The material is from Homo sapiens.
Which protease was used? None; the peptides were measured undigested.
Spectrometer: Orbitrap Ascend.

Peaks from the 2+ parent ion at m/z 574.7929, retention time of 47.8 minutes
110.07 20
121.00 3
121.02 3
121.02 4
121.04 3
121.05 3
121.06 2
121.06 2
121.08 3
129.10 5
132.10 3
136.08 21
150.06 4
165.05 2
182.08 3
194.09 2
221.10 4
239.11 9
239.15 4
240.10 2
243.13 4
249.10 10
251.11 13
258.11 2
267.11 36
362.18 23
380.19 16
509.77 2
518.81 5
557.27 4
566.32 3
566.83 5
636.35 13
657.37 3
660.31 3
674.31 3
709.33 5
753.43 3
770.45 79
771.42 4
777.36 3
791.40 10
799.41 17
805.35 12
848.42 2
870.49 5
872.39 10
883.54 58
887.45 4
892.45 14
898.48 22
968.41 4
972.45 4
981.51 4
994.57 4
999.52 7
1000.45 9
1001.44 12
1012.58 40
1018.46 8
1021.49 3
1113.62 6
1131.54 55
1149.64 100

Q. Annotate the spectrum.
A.
ion	m/z
b7	898.48
Y immonium	136.08
H immonium	110.07
b6	799.41
y2	251.11
b5	636.35
b8	999.52
a7	870.49
a6	771.42
y1	150.06
b8-H2O	981.51

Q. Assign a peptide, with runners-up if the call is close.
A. KELQHYVTM, probable, 95%

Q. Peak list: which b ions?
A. b5, b6, b7 and b8.

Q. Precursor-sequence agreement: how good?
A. Theoretical m/z = 574.7921, thus error = +1.5 ppm.